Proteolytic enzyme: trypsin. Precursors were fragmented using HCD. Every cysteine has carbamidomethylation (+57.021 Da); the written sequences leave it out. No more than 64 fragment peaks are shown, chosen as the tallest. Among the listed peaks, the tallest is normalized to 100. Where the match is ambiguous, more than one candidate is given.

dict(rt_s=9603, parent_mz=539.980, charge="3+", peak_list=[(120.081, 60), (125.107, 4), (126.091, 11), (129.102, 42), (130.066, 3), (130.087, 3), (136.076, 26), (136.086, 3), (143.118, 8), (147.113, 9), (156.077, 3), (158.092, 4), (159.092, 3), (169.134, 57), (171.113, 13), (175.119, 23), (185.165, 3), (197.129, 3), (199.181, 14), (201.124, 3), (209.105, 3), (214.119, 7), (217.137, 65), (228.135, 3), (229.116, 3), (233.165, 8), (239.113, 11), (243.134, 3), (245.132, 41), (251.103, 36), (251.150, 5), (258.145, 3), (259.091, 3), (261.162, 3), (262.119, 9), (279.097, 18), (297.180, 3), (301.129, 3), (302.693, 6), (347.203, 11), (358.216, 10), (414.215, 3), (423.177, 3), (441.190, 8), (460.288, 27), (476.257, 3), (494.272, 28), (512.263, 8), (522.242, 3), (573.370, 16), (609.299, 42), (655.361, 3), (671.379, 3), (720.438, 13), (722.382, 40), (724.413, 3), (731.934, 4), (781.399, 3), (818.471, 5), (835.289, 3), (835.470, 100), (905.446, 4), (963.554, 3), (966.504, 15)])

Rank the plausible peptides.
[+42.0106]-KIEEIKDFLLTAR (very strong)

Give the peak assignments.
120.08 is immonium F, 143.12 is a_1, 158.09 is y_1-NH3, 171.11 is b_1, 175.12 is y_1, 347.20 is y_3, 460.29 is y_4, 573.37 is y_5, 655.36 is b_5, 720.44 is y_6, 724.41 is y_12(2+), 835.47 is y_7, 963.55 is y_8